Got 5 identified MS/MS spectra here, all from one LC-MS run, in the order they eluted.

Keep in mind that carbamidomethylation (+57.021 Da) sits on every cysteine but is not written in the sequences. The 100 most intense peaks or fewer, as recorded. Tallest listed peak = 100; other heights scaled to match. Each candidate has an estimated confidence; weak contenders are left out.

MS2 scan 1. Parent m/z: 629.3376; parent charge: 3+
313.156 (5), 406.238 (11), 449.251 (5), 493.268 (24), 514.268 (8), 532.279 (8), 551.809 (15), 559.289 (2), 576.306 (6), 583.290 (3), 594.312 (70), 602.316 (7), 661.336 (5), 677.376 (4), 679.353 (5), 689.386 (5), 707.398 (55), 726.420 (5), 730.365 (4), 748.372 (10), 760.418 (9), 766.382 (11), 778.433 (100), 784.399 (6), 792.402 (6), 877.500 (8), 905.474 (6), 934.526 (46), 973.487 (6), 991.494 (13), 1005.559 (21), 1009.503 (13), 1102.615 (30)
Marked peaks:
| m/z | ion |
|---|---|
| 406.238 | y4 |
| 493.268 | y5 |
| 594.312 | y6 |
| 707.398 | y7 |
| 778.433 | y8 |
| 877.500 | y9 |
| 934.526 | y10 |
| 1005.559 | y11 |
| 1102.615 | y12 |
| 551.809 | y12 2+ |
| 784.399 | b7 |
| 1009.503 | b10 |
| 576.306 | y6-H2O |
| 689.386 | y7-H2O |
| 760.418 | y8-H2O |
| 532.279 | b5-H2O |
| 679.353 | b6-H2O |
| 766.382 | b7-H2O |
| 991.494 | b10-H2O |
Leading candidate: FSITTFSPAGVAITSTGTK
P(correct): 90%
Modified residues: none | Matched intensity: 85% | Backbone bonds with an ion: 9 of 18 | Order not fixed by the main ion series: F1-S7, T16-K19

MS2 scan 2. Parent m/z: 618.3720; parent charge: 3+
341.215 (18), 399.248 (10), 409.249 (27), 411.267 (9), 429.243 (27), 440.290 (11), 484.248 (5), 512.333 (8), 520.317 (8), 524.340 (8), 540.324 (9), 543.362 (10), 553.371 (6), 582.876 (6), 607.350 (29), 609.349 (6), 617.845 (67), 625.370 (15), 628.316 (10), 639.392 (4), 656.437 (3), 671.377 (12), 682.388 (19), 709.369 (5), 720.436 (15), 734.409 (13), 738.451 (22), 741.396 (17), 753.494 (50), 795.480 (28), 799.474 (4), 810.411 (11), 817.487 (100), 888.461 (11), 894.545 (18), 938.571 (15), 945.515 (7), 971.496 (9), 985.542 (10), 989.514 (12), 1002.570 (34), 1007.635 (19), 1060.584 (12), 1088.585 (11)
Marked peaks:
| m/z | ion |
|---|---|
| 520.317 | y4 |
| 607.350 | y5 |
| 720.436 | y6 |
| 817.487 | y7 |
| 409.249 | y7 2+ |
| 1002.570 | y9 |
| 553.371 | b6 |
| 738.451 | b9 |
| 656.437 | y6-CH4SO |
| 753.494 | y7-CH4SO |
| 799.474 | y7-H2O |
| 938.571 | y9-CH4SO |
| 985.542 | y9-NH3 |
| 671.377 | internal PLSLLM[+15.9949] |
Leading candidate: VVILGAAGGIGQPLSLLM[+15.9949]K
P(correct): 90%
Modified residues: oxidation on M18 | Matched intensity: 45% | Backbone bonds with an ion: 7 of 18 | Order not fixed by the main ion series: V1-A6, A7-G9, G11-Q12, L16-K19
Further peaks fit a co-eluting peptide: NILVIGPVPGQK/2 at m/z 617.88, with b4 440.290, y6 625.370, y7 682.388, y8 795.480, y9 894.545

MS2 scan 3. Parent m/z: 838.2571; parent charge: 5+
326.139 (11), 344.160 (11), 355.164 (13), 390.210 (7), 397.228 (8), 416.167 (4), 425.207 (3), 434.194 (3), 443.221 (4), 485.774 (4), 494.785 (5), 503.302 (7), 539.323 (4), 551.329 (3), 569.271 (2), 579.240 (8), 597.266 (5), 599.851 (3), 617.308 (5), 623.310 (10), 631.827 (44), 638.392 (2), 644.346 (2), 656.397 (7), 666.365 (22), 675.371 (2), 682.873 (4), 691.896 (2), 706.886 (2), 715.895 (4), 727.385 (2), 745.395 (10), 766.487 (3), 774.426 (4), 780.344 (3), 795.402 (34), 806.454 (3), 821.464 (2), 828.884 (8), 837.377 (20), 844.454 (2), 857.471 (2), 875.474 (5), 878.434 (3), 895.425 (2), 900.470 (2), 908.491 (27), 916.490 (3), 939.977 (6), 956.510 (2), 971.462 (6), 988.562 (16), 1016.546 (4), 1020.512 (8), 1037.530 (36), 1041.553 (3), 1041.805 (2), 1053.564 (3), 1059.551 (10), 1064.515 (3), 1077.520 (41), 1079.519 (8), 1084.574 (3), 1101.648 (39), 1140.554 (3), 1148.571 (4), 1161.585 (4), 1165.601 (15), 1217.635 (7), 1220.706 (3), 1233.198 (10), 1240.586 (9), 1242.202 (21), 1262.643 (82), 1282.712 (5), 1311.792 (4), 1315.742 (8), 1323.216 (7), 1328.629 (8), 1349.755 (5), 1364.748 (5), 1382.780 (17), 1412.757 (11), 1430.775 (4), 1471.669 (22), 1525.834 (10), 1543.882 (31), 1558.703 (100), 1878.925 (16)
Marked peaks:
| m/z | ion |
|---|---|
| 390.210 | y3 |
| 503.302 | y4 |
| 666.365 | y5 |
| 795.402 | y6 |
| 908.491 | y7 |
| 1037.530 | y8 |
| 1165.601 | y9 |
| 1262.643 | y10 |
| 631.827 | y10 2+ |
| 1878.925 | y16 |
| 939.977 | y16 2+ |
| 1053.564 | y18 2+ |
| 745.395 | y19 3+ |
| 1217.635 | y21 2+ |
| 443.221 | b4 |
| 1430.775 | b15 |
| 715.895 | b15 2+ |
| 1543.882 | b16 |
| 1412.757 | b28 2+ |
| 1020.512 | y8-NH3 |
| 1148.571 | y9-NH3 |
| 623.310 | y10-NH3 2+ |
| 326.139 | b3-H2O |
| 425.207 | b4-H2O |
| 706.886 | b15-H2O 2+ |
| 1525.834 | b16-H2O |
| 355.164 | internal PQE |
| 539.323 | internal PLLSQ |
| 638.392 | internal PLLSQV |
Leading candidate: EVDVPVVGGHAGVTILPLLSQVKPPSSFTPQEIEYLTNR
P(correct): 90%
Modified residues: none | Matched intensity: 46% | Backbone bonds with an ion: 16 of 38 | Order not fixed by the main ion series: E1-V4, P5-I15, P17-L18, L19-S20, V22-K23, P24-F28, T37-R39

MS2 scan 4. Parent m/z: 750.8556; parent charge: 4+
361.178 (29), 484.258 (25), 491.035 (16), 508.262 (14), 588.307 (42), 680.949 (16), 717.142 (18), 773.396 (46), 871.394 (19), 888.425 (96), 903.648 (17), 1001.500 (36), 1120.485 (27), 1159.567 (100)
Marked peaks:
| m/z | ion |
|---|---|
| 361.178 | y3 |
| 588.307 | y5 |
| 773.396 | y7 |
| 888.425 | y8 |
| 1001.500 | y9 |
| 1159.567 | y11 |
| 508.262 | b5 |
| 871.394 | y8-NH3 |
Leading candidate: GFGFVTM[+15.9949]SDVDELNEAISALDGQNLEGR
P(correct): 90%
Modified residues: oxidation on M7 | Matched intensity: 76% | Backbone bonds with an ion: 7 of 27 | Order not fixed by the main ion series: G1-V5, T6-I17, S18-A19, G22-Q23, N24-L25, E26-R28

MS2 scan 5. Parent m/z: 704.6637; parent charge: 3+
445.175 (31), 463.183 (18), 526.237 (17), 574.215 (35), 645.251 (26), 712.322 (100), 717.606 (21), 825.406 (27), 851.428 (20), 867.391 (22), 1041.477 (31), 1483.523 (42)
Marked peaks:
| m/z | ion |
|---|---|
| 712.322 | y6 |
| 825.406 | y7 |
| 1041.477 | y9 |
| 445.175 | b4 |
| 574.215 | b5 |
| 645.251 | b6 |
| 463.183 | internal AFDE |
Leading candidate: [-17.0265]-QAFDEAIAELDTLGEESYK
P(correct): 90%
Modified residues: cyclisation to pyroglutamate on the N-terminus | Matched intensity: 68% | Backbone bonds with an ion: 6 of 18 | Order not fixed by the main ion series: Q1-D4, I7-L10, D11-T12, G14-K19

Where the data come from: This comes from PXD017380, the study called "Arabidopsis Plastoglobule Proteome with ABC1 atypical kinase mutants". The sample was prepared from Arabidopsis thaliana. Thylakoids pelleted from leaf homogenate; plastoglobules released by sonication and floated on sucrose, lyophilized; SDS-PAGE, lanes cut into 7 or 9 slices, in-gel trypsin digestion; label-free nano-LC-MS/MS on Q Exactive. Conditions of this sample: strain: Col-0; time: 2.5 weeks growth; medium: soil, 16 hour photoperiod. Digested with trypsin. Which instrument? Q Exactive.